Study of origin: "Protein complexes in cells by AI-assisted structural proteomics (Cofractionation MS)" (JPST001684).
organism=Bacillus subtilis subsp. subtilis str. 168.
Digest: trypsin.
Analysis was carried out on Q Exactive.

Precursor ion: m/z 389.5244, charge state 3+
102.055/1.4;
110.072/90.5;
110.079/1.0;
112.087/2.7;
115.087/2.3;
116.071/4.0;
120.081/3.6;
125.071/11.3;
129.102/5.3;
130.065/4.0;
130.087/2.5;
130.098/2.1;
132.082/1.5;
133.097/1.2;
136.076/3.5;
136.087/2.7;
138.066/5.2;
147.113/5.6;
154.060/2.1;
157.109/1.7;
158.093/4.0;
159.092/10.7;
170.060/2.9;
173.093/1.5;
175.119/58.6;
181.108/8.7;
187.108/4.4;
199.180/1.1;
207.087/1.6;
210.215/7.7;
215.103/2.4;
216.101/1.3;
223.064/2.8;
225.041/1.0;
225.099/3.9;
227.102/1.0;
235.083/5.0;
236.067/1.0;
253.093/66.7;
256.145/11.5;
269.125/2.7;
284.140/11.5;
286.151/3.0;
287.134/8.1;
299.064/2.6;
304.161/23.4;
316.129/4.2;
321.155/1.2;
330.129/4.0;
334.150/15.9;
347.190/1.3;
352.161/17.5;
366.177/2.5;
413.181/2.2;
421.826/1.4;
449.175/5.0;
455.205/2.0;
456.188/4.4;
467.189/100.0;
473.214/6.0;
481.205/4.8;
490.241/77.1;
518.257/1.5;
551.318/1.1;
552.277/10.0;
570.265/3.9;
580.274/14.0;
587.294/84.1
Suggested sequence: HDVDLPWER
Est. probability: 0.99
PTMs: none; Theoretical neutral mass: 1165.5516 Da; Precursor mass error: -0.2 ppm; Share of listed intensity explained: 85%; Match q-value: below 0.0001; Species: Bacillus subtilis; Neutral mass: 1165.551 Da; Residues whose order the peaks leave open: H1-D2
What each peak is:
mz,ion
175.119,y(1)+
304.161,y(2)+
490.241,y(3)+
587.294,y(4)+
253.093,b(2)+
352.161,b(3)+
467.189,b(4)+
580.274,b(5)+
157.109,y(1)-H2O+
158.093,y(1)-NH3+
286.151,y(2)-H2O+
287.134,y(2)-NH3+
473.214,y(3)-NH3+
570.265,y(4)-NH3+
235.083,b(2)-H2O+
334.150,b(3)-H2O+
449.175,b(4)-H2O+
225.099,a(2)+
552.277,a(5)+
187.108,internal DV-CO
215.103,internal DV
256.145,internal PW-CO
284.140,internal PW
316.129,internal WE
330.129,internal DVD
413.181,internal PWE
102.055,immonium E
110.072,immonium H
112.087,immonium R-NH3
159.092,immonium W